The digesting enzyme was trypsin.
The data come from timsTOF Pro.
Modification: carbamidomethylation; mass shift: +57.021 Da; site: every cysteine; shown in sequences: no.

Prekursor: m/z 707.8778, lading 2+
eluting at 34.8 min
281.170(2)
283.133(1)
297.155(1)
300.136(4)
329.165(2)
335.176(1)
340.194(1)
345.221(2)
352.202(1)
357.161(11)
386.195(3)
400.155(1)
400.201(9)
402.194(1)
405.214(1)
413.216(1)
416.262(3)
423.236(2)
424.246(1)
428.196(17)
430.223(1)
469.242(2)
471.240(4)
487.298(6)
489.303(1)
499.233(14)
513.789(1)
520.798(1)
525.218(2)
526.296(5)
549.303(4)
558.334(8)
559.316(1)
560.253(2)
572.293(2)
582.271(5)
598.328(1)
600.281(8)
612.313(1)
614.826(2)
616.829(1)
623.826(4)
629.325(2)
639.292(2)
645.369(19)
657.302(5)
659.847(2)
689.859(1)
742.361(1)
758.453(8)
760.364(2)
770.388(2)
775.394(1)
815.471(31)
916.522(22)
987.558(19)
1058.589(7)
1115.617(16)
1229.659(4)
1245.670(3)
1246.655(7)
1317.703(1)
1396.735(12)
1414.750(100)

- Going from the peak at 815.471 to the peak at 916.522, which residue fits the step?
  gap=101.051; residue=threonine (T); residue mass=101.048

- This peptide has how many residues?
  16 amino acid residues.

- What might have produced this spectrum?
  - PAMGAATGLSAAALGR, 0.99

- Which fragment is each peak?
  300.136 = b3; 329.165 = a4; 345.221 = y3; 357.161 = b4; 400.201 = a5; 416.262 = y4; 428.196 = b5; 471.240 = a6; 487.298 = y5; 499.233 = b6; 520.798 = y12-H2O(2+); 549.303 = y13-H2O(2+); 558.334 = y6; 582.271 = b7-H2O; 600.281 = b7; 614.826 = y14-H2O(2+); 623.826 = y14(2+); 639.292 = b8-H2O; 645.369 = y7; 657.302 = b8; 758.453 = y8; 770.388 = b9; 815.471 = y9; 916.522 = y10; 987.558 = y11; 1058.589 = y12; 1115.617 = y13; 1246.655 = y14; 1317.703 = y15; 1414.750 = prec

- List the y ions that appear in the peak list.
  y3, y4, y5, y6, y7, y8, y9, y10, y11, y12, y13, y14 and y15.

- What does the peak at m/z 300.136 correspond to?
  m/z 300.136 is due to b3, that is, the first 3 residues (PAM), charge 1+.